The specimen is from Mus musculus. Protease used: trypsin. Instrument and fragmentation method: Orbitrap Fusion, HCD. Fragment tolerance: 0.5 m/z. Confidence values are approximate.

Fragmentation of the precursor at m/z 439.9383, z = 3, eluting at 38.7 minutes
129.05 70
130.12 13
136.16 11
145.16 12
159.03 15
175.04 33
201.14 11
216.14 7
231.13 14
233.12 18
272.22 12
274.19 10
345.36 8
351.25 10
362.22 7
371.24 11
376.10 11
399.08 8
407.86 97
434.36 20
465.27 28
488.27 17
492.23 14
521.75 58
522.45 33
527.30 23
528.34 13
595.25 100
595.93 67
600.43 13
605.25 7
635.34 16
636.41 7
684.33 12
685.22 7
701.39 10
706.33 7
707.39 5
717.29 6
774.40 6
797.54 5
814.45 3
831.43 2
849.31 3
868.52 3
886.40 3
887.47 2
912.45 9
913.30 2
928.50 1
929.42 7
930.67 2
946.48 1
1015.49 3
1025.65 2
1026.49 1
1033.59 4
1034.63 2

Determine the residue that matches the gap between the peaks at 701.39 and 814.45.
The residue mass of leucine or isoleucine (L/I) is 113.08, which matches the gap of 113.06.

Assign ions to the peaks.
y1+ +R	175.04
y6+	701.39
y6++	351.25
y7+ +L	814.45
y7++	407.86
y7+++	272.22
y8+ +D	929.42
y8++	465.27
y9++ +L	521.75
y10++ +F	595.25
y4-H2O+	527.30
y6-NH3+	684.33
y7-NH3+	797.54
y8-NH3+	912.45
y9-NH3+	1025.65
b3-H2O+	371.24
y6-NH3+ 13C	685.22
y8-NH3+ 13C	913.30
y9-NH3+ 13C	1026.49

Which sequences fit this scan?
KFLDLGVTLRR, 99%

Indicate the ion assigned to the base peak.
m/z 595.25 is identified as y10++, representing the last 10 residues (FLDLGVTLRR), charge 2+.

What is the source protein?
Sterile alpha motif domain-containing protein 14 (Samd14, Q8K070), residues 191 to 201.

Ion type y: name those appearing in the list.
y1, y6, y7, y8, y9 and y10.